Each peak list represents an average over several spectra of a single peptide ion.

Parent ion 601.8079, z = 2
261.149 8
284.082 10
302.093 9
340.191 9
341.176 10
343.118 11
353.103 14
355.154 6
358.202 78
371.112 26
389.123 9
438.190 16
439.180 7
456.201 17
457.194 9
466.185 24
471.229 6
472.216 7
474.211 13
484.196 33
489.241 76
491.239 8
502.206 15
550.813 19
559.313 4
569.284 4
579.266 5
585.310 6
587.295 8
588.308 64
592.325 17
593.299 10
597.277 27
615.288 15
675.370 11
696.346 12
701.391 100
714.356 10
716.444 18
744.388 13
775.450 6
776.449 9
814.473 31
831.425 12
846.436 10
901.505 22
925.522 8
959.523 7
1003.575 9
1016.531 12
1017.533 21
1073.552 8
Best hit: EGDSLLVMPNK
Conf.: very strong
Calculated mass: 1201.6013 Da
Matched intensity: 67%
Residues the ladder does not order: N10-K11
Assignments: 261.149 (y(2)); 284.082 (b(3)-H2O); 302.093 (b(3)); 340.191 (y(3)-H2O); 341.176 (y(3)-NH3); 358.202 (y(3)); 371.112 (b(4)-H2O); 389.123 (b(4)); 471.229 (y(4)-H2O); 472.216 (y(4)-NH3); 474.211 (a(5)); 484.196 (b(5)-H2O); 489.241 (y(4)); 502.206 (b(5)); 587.295 (a(6)); 588.308 (y(5)); 597.277 (b(6)-H2O); 615.288 (b(6)); 696.346 (b(7)-H2O); 701.391 (y(6)); 714.356 (b(7)); 814.473 (y(7)); 901.505 (y(8)); 1016.531 (y(9)); 1073.552 (y(10))

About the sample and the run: Sampled organism(s): Zea mays. The peptide ions were fragmented by CID.